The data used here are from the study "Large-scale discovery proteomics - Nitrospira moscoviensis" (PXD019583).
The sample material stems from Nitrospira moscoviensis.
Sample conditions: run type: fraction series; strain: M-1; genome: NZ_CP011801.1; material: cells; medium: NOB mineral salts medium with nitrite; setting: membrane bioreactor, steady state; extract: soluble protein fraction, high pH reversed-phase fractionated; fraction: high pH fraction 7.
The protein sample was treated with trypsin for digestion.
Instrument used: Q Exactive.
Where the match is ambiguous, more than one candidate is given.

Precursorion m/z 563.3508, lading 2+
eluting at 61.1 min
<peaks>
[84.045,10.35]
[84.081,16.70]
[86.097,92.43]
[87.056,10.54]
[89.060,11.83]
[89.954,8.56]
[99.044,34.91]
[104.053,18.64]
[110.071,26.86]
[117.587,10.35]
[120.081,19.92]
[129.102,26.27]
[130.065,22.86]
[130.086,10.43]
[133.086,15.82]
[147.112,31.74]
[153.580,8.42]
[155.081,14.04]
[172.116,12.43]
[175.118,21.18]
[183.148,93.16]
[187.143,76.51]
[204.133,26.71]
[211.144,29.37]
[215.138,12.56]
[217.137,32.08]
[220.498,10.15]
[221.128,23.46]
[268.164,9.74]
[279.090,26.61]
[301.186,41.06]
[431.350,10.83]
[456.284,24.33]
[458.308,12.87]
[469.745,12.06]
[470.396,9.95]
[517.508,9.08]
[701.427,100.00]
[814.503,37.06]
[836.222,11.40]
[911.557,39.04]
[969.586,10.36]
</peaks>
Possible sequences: {"TLPLGSVALVR": "very strong"}
Modified residues: none
Mass error: -4.2 ppm
Bond coverage: 5 of 10
Protein: Probable endolytic peptidoglycan transglycosylase RlpA (rlpA, A0A0K2GDM7)
Protein positions: 77-87
Organism: Nitrospira moscoviensis
Measured neutral mass: 1124.687 Da
Peak identities:
701.43	y7
86.10	immonium L/I
187.14	a2
911.56	y9
814.50	y8
456.28	y9²⁺
175.12	y1
458.31	y4
215.14	b2
268.16	int. PLG